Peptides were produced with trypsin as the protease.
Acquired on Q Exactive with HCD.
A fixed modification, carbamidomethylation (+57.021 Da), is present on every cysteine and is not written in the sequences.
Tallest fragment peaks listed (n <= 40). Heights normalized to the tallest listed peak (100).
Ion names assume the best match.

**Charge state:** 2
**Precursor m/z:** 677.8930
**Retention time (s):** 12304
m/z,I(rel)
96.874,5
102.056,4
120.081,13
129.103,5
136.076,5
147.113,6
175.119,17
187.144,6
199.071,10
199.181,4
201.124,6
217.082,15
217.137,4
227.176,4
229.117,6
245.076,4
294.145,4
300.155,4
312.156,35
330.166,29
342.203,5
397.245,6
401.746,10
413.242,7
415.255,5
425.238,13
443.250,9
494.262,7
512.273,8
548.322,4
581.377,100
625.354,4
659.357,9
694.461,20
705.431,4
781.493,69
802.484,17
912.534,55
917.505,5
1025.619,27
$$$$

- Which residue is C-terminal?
  Arginine, R.

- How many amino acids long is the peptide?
  Peptide length = 12 residues.

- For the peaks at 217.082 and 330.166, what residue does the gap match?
  Observed difference: 113.084. Matching residue: leucine or isoleucine (L/I). Residue mass: 113.084.

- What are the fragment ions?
  y1 at 175.119, y5 at 581.377, y6 at 694.461, y7 at 781.493, y8 at 912.534, y9 at 1025.619, b2 at 217.082, b3 at 330.166, b4 at 443.250, b2-H2O at 199.071, b3-H2O at 312.156, b4-H2O at 425.238, a1 at 102.056, a4 at 415.255, internal IL-CO at 199.181, internal SI at 201.124, internal IL at 227.176

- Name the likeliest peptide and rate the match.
  ESILMSLPPLVR 0.99